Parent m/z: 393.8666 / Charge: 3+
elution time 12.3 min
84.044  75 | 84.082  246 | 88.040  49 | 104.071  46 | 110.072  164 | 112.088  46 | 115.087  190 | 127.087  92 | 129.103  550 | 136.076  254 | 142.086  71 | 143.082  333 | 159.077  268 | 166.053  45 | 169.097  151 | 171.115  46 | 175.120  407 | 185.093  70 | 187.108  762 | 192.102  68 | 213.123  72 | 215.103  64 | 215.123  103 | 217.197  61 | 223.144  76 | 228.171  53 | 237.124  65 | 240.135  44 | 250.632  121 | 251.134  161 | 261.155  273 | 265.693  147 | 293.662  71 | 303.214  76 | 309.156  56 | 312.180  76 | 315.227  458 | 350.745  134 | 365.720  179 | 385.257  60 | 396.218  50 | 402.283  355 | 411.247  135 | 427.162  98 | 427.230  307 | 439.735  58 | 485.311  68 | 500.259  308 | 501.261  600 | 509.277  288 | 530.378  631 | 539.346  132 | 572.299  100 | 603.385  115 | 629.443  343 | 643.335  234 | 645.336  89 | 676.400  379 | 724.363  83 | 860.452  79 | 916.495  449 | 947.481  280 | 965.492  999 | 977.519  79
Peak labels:
- 175.120: y1
- 312.180: y2
- 411.247: y3
- 539.346: y4
- 676.400: y5
- 396.218: y6^2
- 439.735: y7^2
- 965.492: y8
- 215.103: b2
- 860.452: y7-H2O
- 947.481: y8-H2O
- 88.040: a1
- 187.108: a2
- 427.162: internal SSDH
- 84.082: immonium K-NH3
- 110.072: immonium H
- 112.088: immonium R-NH3
First choice: DVSSDHKVHR - confident
Chemical formula: C48H78N18O17
Calculated mass: 1178.5792 Da
Precursor error: -1.1 ppm
Intensity explained: 32%
Backbone bonds with an ion: 8 of 9
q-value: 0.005

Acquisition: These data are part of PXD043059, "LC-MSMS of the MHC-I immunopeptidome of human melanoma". This one is from Homo sapiens. The peptides were analyzed without enzymatic digestion. Instrument for these spectra: orbitrap.